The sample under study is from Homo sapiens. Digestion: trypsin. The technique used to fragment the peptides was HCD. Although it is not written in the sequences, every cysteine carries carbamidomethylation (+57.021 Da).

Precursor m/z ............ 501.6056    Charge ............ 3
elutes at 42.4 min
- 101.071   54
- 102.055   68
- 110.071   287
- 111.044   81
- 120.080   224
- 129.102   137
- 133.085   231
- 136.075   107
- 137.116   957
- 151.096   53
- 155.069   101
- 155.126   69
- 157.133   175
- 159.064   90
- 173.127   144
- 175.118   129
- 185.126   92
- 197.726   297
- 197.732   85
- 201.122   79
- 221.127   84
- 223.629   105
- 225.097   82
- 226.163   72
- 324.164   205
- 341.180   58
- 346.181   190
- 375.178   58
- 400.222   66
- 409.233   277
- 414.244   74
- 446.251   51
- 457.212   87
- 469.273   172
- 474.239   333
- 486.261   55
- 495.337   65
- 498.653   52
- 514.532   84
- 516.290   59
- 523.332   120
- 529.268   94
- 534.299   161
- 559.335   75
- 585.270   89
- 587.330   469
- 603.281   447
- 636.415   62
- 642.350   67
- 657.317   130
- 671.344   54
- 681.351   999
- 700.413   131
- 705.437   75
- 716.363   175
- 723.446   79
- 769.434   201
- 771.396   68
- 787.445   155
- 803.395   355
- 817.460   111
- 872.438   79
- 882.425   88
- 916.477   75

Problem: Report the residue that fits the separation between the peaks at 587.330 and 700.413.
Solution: That is a gap of 113.083, so it matches leucine or isoleucine (L/I) (residue mass 113.084).

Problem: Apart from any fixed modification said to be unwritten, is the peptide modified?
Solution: Yes, the peptide is modified: oxidation on M2.

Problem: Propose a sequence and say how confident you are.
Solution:
#1 RM(ox)AVILSLEQGNR | 99%

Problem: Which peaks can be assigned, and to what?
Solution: 175.12 [y1], 346.18 [y3], 474.24 [y4], 603.28 [y5], 716.36 [y6], 803.40 [y7], 916.48 [y8], 375.18 [b3], 587.33 [b5], 700.41 [b6], 787.45 [b7], 457.21 [y4-NH3], 585.27 [y5-H2O], 523.33 [b5-CH4SO], 636.42 [b6-CH4SO], 723.45 [b7-CH4SO], 769.43 [b7-H2O], 559.34 [a5], 101.07 [imm. Q], 102.06 [imm. E]

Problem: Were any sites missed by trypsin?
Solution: It contains 1, located after R1.

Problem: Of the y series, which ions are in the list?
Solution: y1, y3, y4, y5, y6, y7 and y8.

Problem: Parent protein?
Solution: TP53-binding protein 1 (TP53BP1, Q12888), residues 1583 to 1595.

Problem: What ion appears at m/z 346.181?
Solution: The peak at m/z 346.181 is the ion y3, which here means the last 3 residues (GNR), charge 1+.